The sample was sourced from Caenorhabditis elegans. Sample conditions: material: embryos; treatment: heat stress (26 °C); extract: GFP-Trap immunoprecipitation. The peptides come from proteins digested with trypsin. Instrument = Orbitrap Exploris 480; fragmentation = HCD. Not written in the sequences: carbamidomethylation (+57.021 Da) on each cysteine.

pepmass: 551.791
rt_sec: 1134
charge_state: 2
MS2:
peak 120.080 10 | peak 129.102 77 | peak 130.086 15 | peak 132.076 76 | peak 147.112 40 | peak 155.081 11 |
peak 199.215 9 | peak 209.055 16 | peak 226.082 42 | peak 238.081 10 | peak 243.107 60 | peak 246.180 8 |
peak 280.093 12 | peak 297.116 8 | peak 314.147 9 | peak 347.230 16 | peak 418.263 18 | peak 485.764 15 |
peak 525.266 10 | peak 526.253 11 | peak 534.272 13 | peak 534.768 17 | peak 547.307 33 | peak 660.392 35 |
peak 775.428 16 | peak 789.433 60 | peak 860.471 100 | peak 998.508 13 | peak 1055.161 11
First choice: NQAEIEATVK (confident, 99%)
Modifications: none
Elemental formula: C46H79N13O18
Intensity explained: 70%
Cleavages seen: 8 of 9
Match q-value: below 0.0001
Organism: Caenorhabditis elegans
Neutral mass: 1101.567 Da
Stretches of unproven order: N1-Q2
Labelled peaks:
147.112,y1
246.180,y2
347.230,y3
418.263,y4
547.307,y5
660.392,y6
789.433,y7
860.471,y8
243.107,b2
314.147,b3
129.102,y1-H2O
130.086,y1-NH3
485.764,y9-H2O²⁺
226.082,b2-NH3
297.116,b3-NH3